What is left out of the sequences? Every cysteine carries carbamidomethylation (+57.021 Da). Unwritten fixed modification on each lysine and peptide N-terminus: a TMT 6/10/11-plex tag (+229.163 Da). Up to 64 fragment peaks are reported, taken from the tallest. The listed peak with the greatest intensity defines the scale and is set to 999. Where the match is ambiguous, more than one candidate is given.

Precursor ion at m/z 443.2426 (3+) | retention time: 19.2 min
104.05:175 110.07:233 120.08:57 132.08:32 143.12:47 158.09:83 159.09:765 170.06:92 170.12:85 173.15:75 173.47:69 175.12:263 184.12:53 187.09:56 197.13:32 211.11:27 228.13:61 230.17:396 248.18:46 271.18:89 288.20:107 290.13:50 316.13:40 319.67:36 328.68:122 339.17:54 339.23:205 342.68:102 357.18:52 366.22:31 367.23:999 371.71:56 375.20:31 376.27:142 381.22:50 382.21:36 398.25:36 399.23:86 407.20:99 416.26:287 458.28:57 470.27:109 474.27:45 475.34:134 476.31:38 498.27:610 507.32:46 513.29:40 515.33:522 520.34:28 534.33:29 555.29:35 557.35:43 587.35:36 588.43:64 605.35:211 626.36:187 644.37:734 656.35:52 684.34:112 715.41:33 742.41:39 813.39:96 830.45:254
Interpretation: HMWEVQIR
Conf.: firm, 99%
Formula: C57[13C]4H95N16[15N]O14S | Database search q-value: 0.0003 | From protein: Putative pre-mRNA splicing protein (CTHT_0008120, G0RZZ0) | Location: 89-96 | Taxon: Chaetomium thermophilum | Order taken from the database: none
Fragment ions: 104.05 is immonium M; 110.07 is immonium H; 158.09 is y1-NH3; 159.09 is immonium W; 175.12 is y1; 184.12 is b1++; 228.13 is int. VQ; 230.17 is intact tag; 271.18 is y2-NH3; 288.20 is y2; 316.13 is int. WE; 339.17 is int. EVQ-H2O; 339.23 is a1; 342.68 is b3++; 357.18 is int. EVQ; 367.23 is b1; 398.25 is y3-H2O; 399.23 is y3-NH3; 407.20 is b4++; 416.26 is y3; 470.27 is a2; 498.27 is b2; 515.33 is y4; 626.36 is y5-H2O; 644.37 is y5; 656.35 is a3; 684.34 is b3; 813.39 is b4; 830.45 is y6

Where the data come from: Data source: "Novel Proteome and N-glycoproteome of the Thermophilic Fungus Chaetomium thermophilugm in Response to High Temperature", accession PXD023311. Source organism: Thermochaetoides thermophila. The study asks how the thermophilic fungus Chaetomium thermophilum adapts to high temperature. Mycelia grown for 3 days at the minimum, optimum and maximum growth temperatures (30, 50 and 55 °C) were compared by TMT-labelled quantitative proteomics and HILIC-enriched N-glycoproteomics. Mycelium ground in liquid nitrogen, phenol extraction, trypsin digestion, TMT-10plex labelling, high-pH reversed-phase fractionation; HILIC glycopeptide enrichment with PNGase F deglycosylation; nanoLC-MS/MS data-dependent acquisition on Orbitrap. Recorded for this sample: strain: CGMCC 3.17990; material: mycelium; medium: CCM medium; time: 3 days growth; temperature: 30, 50 and 55 °C mixed in one TMT set; fraction: 13. Digestion of the proteins employed trypsin. Instrument = Q Exactive Plus; fragmentation = HCD.